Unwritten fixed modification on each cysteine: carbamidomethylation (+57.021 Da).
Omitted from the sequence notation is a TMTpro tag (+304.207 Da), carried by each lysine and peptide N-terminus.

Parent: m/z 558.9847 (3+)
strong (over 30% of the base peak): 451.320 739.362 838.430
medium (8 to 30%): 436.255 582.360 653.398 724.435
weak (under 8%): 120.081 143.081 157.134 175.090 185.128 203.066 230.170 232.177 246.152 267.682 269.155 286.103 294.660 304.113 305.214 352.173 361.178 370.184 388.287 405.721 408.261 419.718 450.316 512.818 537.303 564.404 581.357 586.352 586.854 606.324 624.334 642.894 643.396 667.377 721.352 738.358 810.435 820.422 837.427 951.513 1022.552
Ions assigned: 451.320 = y(1) +K | 582.360 = y(2) +M | 653.398 = y(3) +A | 724.435 = y(4) +A | 436.255 = b(1) +M | 537.303 = b(2) +T | 624.334 = b(3) +S | 739.362 = b(4) +D | 838.430 = b(5) +V | 951.513 = b(6) +L | 1022.552 = b(7) +A | 606.324 = b(3)-H2O | 721.352 = b(4)-H2O | 820.422 = b(5)-H2O | 408.261 = a(1) | 810.435 = a(5) | 143.081 = int(AA) | 157.134 = int(LA-CO) | 185.128 = int(LA) | 203.066 = int(SD) | 286.103 = int(TSD-H2O) | 304.113 = int(TSD) | 305.214 = tag ion
Top hit: MTSDVLAAMK 99%
Modified residues: only the fixed ones | Chemical formula: C60[13C]14H129N13[15N]4O21S2 | Monoisotopic mass: 1673.9341 Da | Precursor mass error: -1.1 ppm | Cleavages seen: 9 of 9 | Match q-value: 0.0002 | Protein match: Alpha-fetoprotein (Afp, P02772) | Position in protein: 66-75 | Taxon: Mus musculus | Order not fixed by the main ion series: none

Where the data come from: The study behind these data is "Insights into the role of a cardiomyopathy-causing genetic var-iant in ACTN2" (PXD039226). The sample material stems from Mus musculus. Recorded for this sample: strain: C57BL/6J; material: embryonic heart ventricle; time: embryonic day 15.5; multiplexed genotypes: wild type and homozygous Actn2 p.Met228Thr (6 each). The proteins underwent trypsin digestion. Spectrometer: Q Exactive HF.